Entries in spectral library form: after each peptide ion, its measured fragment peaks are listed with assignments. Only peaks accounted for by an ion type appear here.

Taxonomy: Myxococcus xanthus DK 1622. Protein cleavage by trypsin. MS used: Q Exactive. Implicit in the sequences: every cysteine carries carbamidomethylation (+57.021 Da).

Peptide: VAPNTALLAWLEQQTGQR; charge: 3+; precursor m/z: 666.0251
	143.118 <24.1> (a2)
	159.092 <100.0> (imm(W))
	171.113 <17.6> (b2)
	175.119 <31.5> (y1)
	212.103 <17.1> (internal PN)
	216.098 <10.8> (internal NT)
	243.134 <11.8> (internal LE)
	258.125 <14.6> (internal AW)
	313.151 <19.2> (internal PNT)
	360.199 <29.3> (y3)
	384.188 <18.8> (internal APNT)
	461.247 <40.1> (y4)
	497.272 <26.0> (internal PNTAL)
	589.305 <33.4> (y5)
	610.354 <19.4> (internal PNTALL)
	717.364 <52.3> (y6)
	829.376 <15.0> (y7-NH3)
	846.406 <91.6> (y7)
	851.492 <11.7> (b9)
	959.490 <39.7> (y8)
	1145.570 <17.2> (y9)
	1216.613 <12.1> (y10)
Confidence in the match: 0.99

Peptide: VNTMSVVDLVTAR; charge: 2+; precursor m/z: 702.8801
	104.053 <9.3> (imm(M))
	175.119 <35.8> (y1)
	186.124 <7.9> (a2)
	197.092 <13.1> (b2-NH3)
	201.123 <8.5> (internal VT)
	205.101 <11.6> (internal TM-CO)
	214.119 <65.0> (b2)
	216.098 <17.5> (internal NT)
	233.095 <8.7> (internal TM)
	246.157 <11.3> (y2)
	297.155 <28.6> (b3-H2O)
	315.166 <56.7> (b3)
	347.204 <16.7> (y3)
	446.274 <14.4> (y4)
	515.228 <7.3> (b5-H2O)
	559.357 <36.0> (y5)
	587.316 <7.3> (y11-H2O²⁺)
	674.383 <38.7> (y6)
	773.453 <63.5> (y7)
	872.522 <38.0> (y8)
	959.552 <100.0> (y9)
	1090.590 <38.7> (y10)
	1191.638 <35.0> (y11)
Confidence in the match: 0.99

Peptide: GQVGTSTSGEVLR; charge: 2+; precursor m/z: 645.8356
	141.066 <5.0> (internal GT-H2O)
	159.076 <5.1> (internal GT)
	169.061 <24.6> (b2-NH3)
	175.119 <22.7> (y1)
	186.087 <100.0> (b2)
	200.139 <6.5> (internal QV-CO)
	228.134 <5.8> (internal QV)
	268.127 <4.2> (b3-NH3)
	285.156 <7.0> (b3)
	660.368 <14.5> (y6)
	761.415 <15.3> (y7)
	949.490 <12.8> (y9)
	1006.517 <62.9> (y10)
	1105.575 <20.9> (y11)
Confidence in the match: 0.99